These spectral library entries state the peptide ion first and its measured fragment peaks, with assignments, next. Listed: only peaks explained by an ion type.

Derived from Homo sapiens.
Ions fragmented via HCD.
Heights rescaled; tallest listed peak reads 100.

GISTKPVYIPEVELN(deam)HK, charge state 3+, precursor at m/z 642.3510
- (136.076) 44 immonium Y
- (143.118) 27 a2
- (147.113) 12 y1
- (173.128) 21 internal IS-CO
- (197.129) 11 internal PV
- (199.107) 12 internal PE-CO
- (201.123) 13 internal IS
- (227.103) 33 internal PE
- (266.160) 10 y2-H2O
- (284.171) 77 y2
- (326.173) 7 internal PEV
- (360.193) 9 internal PVY
- (399.201) 21 y3
- (474.747) 26 y8-H2O²⁺
- (483.745) 41 y8²⁺
- (488.288) 8 internal KPVY
- (512.285) 19 y4
- (623.317) 7 y5-H2O
- (683.323) 34 internal PEVELN(deam)
- (683.421) 11 b7
- (711.382) 7 y12-NH3²⁺
- (722.391) 9 y6-H2O
- (740.395) 20 y6
- (846.471) 82 b8
- (869.453) 31 y7
- (948.476) 26 y8-H2O
- (959.557) 33 b9
- (966.492) 100 y8
Reliability: almost certain

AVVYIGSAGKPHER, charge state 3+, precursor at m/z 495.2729
- (110.072) 17 immonium H
- (136.076) 37 immonium Y
- (143.118) 100 a2
- (171.113) 57 b2
- (175.119) 12 y1
- (186.124) 10 internal GK
- (235.144) 25 internal VY-CO
- (249.159) 19 internal YI-CO
- (263.140) 23 internal VY
- (270.181) 17 b3
- (277.154) 4 internal YI
- (362.199) 5 y6²⁺
- (397.719) 5 y7²⁺
- (441.230) 6 y8²⁺
- (469.745) 48 y9²⁺
- (526.286) 49 y10²⁺
- (538.275) 44 y4
- (607.820) 40 y11²⁺
- (657.344) 25 y12²⁺
- (723.386) 15 y6
- (794.424) 6 y7
- (881.458) 5 y8
- (938.478) 47 y9
- (1051.553) 12 y10
Reliability: almost certain